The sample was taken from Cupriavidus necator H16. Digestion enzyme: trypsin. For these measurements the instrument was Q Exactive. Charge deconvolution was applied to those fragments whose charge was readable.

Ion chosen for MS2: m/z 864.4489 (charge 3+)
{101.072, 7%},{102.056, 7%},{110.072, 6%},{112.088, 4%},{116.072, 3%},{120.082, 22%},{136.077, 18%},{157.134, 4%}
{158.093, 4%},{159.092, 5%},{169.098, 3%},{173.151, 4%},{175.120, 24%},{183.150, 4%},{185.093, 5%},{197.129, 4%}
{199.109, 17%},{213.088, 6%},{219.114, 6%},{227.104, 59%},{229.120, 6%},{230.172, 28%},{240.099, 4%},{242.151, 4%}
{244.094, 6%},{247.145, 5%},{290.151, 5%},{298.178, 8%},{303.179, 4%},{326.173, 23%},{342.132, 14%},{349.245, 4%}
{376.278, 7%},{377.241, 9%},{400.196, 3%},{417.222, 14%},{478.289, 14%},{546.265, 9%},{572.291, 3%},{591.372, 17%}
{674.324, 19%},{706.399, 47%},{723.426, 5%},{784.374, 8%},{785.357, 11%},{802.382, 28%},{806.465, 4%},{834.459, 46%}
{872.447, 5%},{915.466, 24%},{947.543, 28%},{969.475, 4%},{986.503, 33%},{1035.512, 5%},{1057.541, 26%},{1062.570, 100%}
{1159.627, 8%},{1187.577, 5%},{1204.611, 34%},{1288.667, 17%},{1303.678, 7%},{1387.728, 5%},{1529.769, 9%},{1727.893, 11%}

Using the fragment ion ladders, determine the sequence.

With a charge of 3+, the precursor at m/z 864.4489 amounts to 2590.325 Da as a neutral molecule.

y ions in order from the C-terminus, measured from water plus a proton (19.018):
y1 175.120: +156.102 = R
y2 303.179: +128.059 = Q
y3 417.222: +114.043 = N
y4 546.265: +129.043 = E
y5 674.324: +128.059 = Q
y6 802.382: +128.058 = Q
y7 915.466: +113.084 = L/I
y8 986.503: +71.037 = A
y9 1057.541: +71.038 = A
y10 1204.611: +147.070 = F
y11 1303.678: +99.067 = V
y13 1529.769: +226.091 = tentatively E + P, order unknown
Interval from the last y ion to the full peptide (MH+): 1061.56 = a gap that this step does not resolve

b series, read from the N-terminus, beginning at a proton (1.007):
b1 377.241: +376.234 = F with the terminal +229.16
b2 478.289: +101.048 = T
b3 591.372: +113.083 = L/I
b4 706.399: +115.027 = D
b5 834.459: +128.060 = Q
b6 947.543: +113.084 = L/I
b7 1062.570: +115.027 = D
b8 1159.627: +97.057 = P
b9 1288.667: +129.040 = E
b10 1387.728: +99.061 = V

The matching peptide is [TMT6plex]-FTIDQIDPEVFAAIQQENQR; 2590.323 Da is its calculated mass. Caveat: nothing in these steps tells L from I.

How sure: 99%
Annotated peaks:
1062.570: b7
227.104: int PE
706.399: b4
834.459: b5
1204.611: y10
986.503: y8
230.172: whole tag
947.543: b6
802.382: y6
1057.541: y9
915.466: y7
175.120: y1
326.173: int IDP
120.082: Imm-F
674.324: y5
1288.667: b9
199.109: int PE-CO
591.372: b3
478.289: b2
417.222: y3
342.132: int DPE
785.357: y6-NH3
546.265: y4
377.241: b1
1529.769: y13
784.374: y6-H2O
1159.627: b8
101.072: Imm-Q
102.056: Imm-E
1303.678: y11
213.088: int DP
244.094: int DQ
219.114: int FA
229.120: int ID
1387.728: b10
290.151: int FAA
247.145: int VF
1187.577: y10-NH3
185.093: int DP-CO
969.475: y8-NH3
242.151: int QI
349.245: a1
303.179: y2
806.465: a5
112.088: Imm-R-NH3
158.093: y1-NH3
400.196: y3-NH3